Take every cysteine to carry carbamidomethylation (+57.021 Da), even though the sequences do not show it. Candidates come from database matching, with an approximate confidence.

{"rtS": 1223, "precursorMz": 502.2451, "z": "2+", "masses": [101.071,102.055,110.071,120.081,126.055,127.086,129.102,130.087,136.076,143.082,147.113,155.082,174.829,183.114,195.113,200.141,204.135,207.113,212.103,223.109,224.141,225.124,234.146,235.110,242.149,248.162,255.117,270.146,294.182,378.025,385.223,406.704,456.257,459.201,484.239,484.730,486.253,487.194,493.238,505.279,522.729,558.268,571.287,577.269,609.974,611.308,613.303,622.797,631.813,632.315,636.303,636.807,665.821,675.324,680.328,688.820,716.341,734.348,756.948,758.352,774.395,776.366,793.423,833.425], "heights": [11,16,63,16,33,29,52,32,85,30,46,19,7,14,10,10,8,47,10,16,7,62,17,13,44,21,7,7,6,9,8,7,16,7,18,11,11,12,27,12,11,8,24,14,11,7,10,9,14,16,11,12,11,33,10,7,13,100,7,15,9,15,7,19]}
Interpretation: [+42.0106]-QVYDAHTK - near certain
Modifications: acetylation on the N-terminus; Error: -1.4 ppm; Intensity explained: 48%; Protein match: Caveolin-1 (CAV1, Q03135); Location: 40-47; Species: Homo sapiens; Neutral mass: 1002.476 Da
Fragment ions:
101.071 imm Q
110.071 imm H
129.102 y(1)-18
130.087 y(1)-17
136.076 imm Y
143.082 a(1)
147.113 y(1)
242.149 a(2)
248.162 y(2)
270.146 b(2)
385.223 y(3)
456.257 y(4)
487.194 int(YDAH)
493.238 p-18^2+
571.287 y(5)
716.341 y(6)-18
734.348 y(6)
833.425 y(7)

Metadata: Origin (species): Homo sapiens. enzyme=trypsin. Fragmentation technique: HCD.